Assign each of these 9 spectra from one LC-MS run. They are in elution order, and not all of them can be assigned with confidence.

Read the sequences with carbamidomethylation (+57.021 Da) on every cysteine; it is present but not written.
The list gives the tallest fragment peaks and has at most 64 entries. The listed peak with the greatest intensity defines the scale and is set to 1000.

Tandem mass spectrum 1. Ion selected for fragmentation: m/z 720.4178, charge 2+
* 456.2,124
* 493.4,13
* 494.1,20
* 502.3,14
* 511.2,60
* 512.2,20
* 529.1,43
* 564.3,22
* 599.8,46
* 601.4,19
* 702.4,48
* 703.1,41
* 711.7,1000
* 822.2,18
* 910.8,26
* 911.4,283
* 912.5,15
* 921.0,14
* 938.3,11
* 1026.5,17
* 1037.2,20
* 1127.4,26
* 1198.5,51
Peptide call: QLATDPNVVVQKK
Confidence: confident, 99%
Source protein: Peptide/nickel transport system substrate-binding protein/oligopeptide transport system substrate-binding protein (C8U37_10839, A0A2T5IKX0)
Identified fragments:
456.2	y8^2+
502.3	y4
511.2	b5-H2O
529.1	b5
564.3	y10^2+
599.8	y11^2+
711.7	prec-H2O^2+
911.4	y8
912.5	y8 iso1
938.3	b9
1127.4	y10
1198.5	y11

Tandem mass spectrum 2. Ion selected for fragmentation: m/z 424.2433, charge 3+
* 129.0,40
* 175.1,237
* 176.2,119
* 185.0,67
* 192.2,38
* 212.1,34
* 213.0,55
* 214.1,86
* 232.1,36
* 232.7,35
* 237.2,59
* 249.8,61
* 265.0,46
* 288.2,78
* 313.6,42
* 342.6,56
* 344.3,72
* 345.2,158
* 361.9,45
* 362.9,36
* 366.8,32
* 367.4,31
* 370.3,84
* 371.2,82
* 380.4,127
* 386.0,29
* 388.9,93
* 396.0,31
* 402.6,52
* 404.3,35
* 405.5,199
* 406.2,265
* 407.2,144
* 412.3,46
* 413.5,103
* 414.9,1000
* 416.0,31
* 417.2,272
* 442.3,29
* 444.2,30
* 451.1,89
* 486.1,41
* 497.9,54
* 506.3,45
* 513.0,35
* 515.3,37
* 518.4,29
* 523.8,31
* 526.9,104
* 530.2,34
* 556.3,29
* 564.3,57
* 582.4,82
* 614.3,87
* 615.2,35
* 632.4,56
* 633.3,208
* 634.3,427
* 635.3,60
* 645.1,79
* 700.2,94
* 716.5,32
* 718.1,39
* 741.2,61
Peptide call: KLQQQDIELR
Confidence: confident, 99%
Source protein: Ribonucleoside-triphosphate reductase class III catalytic subunit (C8U37_11194, A0A2T5IJN1)
Identified fragments:
175.1	y1
288.2	y2
370.3	b3
417.2	y3
451.1	y7^2+
515.3	y8^2+
530.2	y4

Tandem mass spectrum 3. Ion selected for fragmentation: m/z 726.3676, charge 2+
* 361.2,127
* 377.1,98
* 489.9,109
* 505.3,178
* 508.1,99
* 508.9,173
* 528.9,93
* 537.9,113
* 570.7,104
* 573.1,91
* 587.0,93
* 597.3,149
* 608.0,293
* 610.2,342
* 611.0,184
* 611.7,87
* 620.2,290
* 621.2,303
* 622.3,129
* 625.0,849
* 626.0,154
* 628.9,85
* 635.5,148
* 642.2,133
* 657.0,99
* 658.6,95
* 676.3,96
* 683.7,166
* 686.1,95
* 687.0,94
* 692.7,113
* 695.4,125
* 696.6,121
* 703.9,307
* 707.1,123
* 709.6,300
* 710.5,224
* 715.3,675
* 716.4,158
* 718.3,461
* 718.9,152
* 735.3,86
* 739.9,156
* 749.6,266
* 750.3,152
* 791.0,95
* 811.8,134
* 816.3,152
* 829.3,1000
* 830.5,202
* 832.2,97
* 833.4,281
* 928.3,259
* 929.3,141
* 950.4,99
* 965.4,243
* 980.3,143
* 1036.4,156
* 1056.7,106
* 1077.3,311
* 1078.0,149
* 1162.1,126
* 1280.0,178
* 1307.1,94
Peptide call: TLVEM[Oxidation]IEPYQGR
Confidence: probable, 90%
Source protein: site-specific DNA-methyltransferase (adenine-specific) (C8U37_10867, A0A2T5IL33)
Identified fragments:
749.6	y6

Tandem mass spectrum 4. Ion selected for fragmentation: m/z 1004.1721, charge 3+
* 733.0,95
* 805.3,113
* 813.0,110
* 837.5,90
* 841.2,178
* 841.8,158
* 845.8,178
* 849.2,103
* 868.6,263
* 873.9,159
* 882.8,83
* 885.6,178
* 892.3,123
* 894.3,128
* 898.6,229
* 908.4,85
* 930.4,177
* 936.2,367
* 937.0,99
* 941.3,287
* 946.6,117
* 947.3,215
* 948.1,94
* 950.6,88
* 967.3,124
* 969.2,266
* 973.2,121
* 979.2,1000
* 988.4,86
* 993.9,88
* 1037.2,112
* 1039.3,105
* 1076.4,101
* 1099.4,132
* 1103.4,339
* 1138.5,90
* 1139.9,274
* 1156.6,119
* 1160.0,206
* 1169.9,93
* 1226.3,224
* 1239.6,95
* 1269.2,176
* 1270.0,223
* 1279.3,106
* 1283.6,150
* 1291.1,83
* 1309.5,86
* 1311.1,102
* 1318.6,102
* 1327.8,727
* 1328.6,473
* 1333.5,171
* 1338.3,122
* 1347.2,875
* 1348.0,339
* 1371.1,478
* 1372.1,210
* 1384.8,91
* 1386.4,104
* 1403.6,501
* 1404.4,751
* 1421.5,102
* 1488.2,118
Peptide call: GLVSPDMLTNDIQM[Oxidation]KKAM[Oxidation]SIITDSAIEG
Confidence: probable, 90%
Source protein: Trigger factor (tig, A0A2T5ILQ5)
Identified fragments:
805.3	y8
885.6	b16-H2O^2+ or y24^3+
936.2	b26^3+
1099.4	y20^2+
1103.4	b20^2+
1160.0	b21^2+
1239.6	b12-NH3
1279.3	y23^2+
1327.8	y24^2+
1347.2	b25^2+
1371.1	y25^2+
1384.8	b13
1403.6	b26^2+

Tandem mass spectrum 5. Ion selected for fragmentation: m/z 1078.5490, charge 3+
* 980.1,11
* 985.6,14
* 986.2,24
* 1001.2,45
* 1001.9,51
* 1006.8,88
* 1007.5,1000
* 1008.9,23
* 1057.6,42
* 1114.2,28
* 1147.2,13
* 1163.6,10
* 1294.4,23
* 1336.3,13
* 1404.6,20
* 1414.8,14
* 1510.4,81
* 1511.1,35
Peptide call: TLPDGYNM[Oxidation]VLNEEANNVSQGEKQLLTIAR
Confidence: possible, 60%
Identified fragments:
1007.5	b9
1057.6	y19^2+
1114.2	y20^2+
1294.4	y23^2+
1404.6	y25^2+
1510.4	y27^2+

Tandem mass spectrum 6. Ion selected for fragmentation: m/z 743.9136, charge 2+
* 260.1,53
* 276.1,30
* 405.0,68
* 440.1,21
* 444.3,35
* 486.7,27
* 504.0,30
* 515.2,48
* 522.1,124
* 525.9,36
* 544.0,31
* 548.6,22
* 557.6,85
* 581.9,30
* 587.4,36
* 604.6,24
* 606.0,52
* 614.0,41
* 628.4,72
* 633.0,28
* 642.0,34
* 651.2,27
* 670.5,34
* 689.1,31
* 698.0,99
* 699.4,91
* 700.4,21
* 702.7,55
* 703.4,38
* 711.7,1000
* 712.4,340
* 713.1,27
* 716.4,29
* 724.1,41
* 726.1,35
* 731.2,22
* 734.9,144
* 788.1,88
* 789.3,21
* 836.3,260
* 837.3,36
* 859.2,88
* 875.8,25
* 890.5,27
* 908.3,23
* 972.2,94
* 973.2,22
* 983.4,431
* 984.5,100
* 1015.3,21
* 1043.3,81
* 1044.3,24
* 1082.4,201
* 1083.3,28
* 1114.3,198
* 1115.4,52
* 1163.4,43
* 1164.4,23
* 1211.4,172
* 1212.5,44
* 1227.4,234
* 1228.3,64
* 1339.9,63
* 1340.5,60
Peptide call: M[Oxidation]GAEVFHALAAILK
Confidence: confident, 99%
Source protein: Enolase (eno, A0A2T5IN80)
Identified fragments:
260.1	y2
405.0	b4
504.0	b5
515.2	y5
522.1	b10^2+
557.6	b11^2+
633.0	b6-H2O
651.2	b6
699.4	y7
700.4	y7 iso1
734.9	prec-H2O^2+
788.1	b7
789.3	b7 iso1
836.3	y8
837.3	y8 iso1
859.2	b8
972.2	b9
973.2	b9 iso1
983.4	y9
984.5	y9 iso1
1015.3	a10
1043.3	b10
1044.3	b10 iso1
1082.4	y10
1083.3	y10 iso1
1114.3	b11
1115.4	b11 iso1
1211.4	y11
1212.5	y11 iso1
1227.4	b12
1228.3	b12 iso1
1340.5	b13

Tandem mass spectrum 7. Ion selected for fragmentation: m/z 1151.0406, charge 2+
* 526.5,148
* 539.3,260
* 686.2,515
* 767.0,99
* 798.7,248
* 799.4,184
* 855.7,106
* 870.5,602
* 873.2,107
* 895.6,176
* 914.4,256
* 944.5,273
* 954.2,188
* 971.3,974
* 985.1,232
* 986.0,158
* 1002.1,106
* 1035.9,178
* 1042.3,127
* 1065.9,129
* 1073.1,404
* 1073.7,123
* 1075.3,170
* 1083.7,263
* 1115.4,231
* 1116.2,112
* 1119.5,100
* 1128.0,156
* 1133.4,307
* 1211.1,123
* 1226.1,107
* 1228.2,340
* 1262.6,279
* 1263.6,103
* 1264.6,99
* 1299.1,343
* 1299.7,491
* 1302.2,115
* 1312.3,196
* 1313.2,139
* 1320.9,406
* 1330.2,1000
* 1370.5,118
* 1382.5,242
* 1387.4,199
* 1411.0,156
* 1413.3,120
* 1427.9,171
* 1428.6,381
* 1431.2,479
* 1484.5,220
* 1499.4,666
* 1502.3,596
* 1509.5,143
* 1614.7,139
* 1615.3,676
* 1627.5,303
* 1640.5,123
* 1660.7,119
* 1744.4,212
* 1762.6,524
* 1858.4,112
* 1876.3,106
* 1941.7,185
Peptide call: MVEEGQQAEAAWTALFNDYK
Confidence: confident, 99%
Source protein: Transketolase (C8U37_12017, A0A2T5ID67)
Identified fragments:
539.3	y4
686.2	y5
799.4	y6
870.5	y7
873.2	b8
954.2	y8-NH3
971.3	y8
985.1	b9-NH3
986.0	b9-NH3 iso1
1002.1	b9
1035.9	y18^2+
1073.1	b10
1228.2	y10
1299.7	y11
1312.3	b12-H2O
1313.2	b12-H2O iso1
1330.2	b12
1413.3	b13-H2O
1428.6	y12
1431.2	b13
1484.5	b14-H2O
1499.4	y13
1502.3	b14
1615.3	b15
1627.5	y14
1762.6	b16
1941.7	y17

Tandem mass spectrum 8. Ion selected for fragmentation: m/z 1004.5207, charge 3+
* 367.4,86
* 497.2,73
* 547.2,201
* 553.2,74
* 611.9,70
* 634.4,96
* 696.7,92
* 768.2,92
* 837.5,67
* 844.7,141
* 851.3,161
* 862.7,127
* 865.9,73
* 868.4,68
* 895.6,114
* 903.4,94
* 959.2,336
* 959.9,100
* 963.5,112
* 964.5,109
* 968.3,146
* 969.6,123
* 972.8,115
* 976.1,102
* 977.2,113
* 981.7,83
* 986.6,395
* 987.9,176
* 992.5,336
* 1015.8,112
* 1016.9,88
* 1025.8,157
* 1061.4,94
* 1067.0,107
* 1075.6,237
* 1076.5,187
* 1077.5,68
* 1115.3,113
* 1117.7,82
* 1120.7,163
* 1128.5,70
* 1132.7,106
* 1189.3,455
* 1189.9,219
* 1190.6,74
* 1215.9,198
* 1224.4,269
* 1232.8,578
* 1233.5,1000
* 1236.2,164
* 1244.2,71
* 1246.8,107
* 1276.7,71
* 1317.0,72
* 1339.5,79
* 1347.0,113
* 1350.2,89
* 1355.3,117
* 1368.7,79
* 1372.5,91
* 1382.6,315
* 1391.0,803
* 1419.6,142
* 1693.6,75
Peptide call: EALPVLHIDEPTLQMTFLTNNSPFAGR
Confidence: confident, 99%
Source protein: Large ribosomal subunit assembly factor BipA (bipA, A0A2T5IRC9)
Identified fragments:
547.2	y5
634.4	y6
844.7	b15^2+
963.5	y9
968.3	b17^2+
1075.6	b19^2+
1117.7	b10
1132.7	b20^2+
1189.3	b21^2+
1224.4	b22-H2O^2+
1233.5	b22^2+
1350.2	y24^2+
1355.3	b24^2+
1391.0	b25^2+
1419.6	b26^2+

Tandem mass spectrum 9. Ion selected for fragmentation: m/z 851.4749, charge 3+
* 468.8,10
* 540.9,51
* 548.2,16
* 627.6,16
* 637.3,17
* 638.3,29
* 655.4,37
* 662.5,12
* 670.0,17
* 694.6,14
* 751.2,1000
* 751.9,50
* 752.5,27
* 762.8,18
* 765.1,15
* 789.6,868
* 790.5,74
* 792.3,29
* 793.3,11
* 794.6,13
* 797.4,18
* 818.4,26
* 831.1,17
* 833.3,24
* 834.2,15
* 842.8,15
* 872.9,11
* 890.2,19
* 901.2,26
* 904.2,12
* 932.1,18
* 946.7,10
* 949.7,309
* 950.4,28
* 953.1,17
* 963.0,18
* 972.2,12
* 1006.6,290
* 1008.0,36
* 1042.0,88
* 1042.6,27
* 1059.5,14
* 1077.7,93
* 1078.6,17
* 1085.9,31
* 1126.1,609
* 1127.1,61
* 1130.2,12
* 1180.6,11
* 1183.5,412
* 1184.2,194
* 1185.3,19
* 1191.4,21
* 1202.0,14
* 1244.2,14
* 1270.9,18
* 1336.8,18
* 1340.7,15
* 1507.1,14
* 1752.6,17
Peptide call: SVDPAANPYLALAALLAAGLDGVKNK
Confidence: probable, 90%
Source protein: Glutamine synthetase (C8U37_111101, A0A2T5IJL2)
Identified fragments:
638.3	b7-NH3
655.4	b7
751.2	y23^3+
789.6	y24^3+
949.7	y19^2+
1006.6	y20^2+
1042.0	y21^2+
1077.7	y22^2+
1126.1	y23^2+
1183.5	y24^2+

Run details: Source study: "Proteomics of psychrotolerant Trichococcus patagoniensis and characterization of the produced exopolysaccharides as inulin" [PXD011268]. The sample was prepared from Trichococcus patagoniensis. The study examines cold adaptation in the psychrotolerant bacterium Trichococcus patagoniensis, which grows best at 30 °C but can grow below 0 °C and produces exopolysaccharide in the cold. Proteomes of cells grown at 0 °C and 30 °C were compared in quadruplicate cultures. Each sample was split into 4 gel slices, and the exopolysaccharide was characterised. Experimental condition: strain: DSM 18806T; material: cells; treatment: growth at 0 °C; extract: French press lysate, in-gel tryptic digest; fraction: gel slice b. The protease here was trypsin. Setup: LTQ Orbitrap, CID. Expect fragment mass errors of up to 0.5 m/z.